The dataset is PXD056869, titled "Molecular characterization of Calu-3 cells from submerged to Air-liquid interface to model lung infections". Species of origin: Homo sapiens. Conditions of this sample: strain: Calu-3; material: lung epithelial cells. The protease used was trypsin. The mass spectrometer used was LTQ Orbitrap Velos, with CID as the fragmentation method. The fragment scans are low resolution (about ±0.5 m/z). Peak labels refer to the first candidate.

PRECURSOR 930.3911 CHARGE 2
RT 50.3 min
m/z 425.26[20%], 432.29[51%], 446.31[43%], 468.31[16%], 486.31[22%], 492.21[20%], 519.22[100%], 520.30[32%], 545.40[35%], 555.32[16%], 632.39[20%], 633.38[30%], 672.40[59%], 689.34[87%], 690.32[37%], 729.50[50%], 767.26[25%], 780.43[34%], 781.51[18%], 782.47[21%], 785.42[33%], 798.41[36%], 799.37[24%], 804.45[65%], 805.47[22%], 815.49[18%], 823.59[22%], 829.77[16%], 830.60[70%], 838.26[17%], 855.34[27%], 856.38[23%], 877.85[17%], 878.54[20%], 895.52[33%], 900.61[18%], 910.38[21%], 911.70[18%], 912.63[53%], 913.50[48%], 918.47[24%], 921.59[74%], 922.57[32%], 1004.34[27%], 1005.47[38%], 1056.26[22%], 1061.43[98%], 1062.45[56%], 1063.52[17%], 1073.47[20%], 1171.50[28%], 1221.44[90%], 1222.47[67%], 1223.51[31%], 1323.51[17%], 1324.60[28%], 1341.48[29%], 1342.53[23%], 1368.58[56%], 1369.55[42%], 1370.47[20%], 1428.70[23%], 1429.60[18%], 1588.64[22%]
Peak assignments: y3 +C(cam)PR (432.29), y4 +S (519.22), y5 +L (632.39), y6 +G (689.34), y7 +D (804.45), y9 +AE (1004.34), y10 +G (1061.43), y11 +C(cam) (1221.44), y12 +F (1368.58), y14++ +NY (823.59), b4 (492.21), b7 +FC(cam)G (856.38), b9 +AE (1056.26), b10 +D (1171.50), b12 +GL (1341.48), b13 +S (1428.70), b14 +C(cam) (1588.64), b7-H2O (838.26), b8-NH3 (910.38), b12-H2O (1323.51), b12-NH3 (1324.60), parent-H2O++ (921.59), y4 isotope (520.30), y6 isotope (690.32), y7 isotope (805.47), y10 isotope (1062.45), y11 isotope (1222.47), b12 isotope (1342.53), y12 isotope (1369.55), b13 isotope (1429.60)
Top candidate: VDNYFC(cam)GAEDGLSC(cam)PR
Estimated confidence: high
Modified residues: carbamidomethylation on C6 and carbamidomethylation on C14
Formula: C77H114N22O28S2
Share of listed intensity explained: 55%
Backbone bonds with an ion: 11 of 15
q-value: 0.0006
Source protein: Mucin-5AC (MUC5AC, P98088)
Location: 4962-4977
Species: Homo sapiens
Peptide ends: one end was not made by the enzyme
Order not shown by the fragments: V1-D2, N3-Y4, A8-E9, P15-R16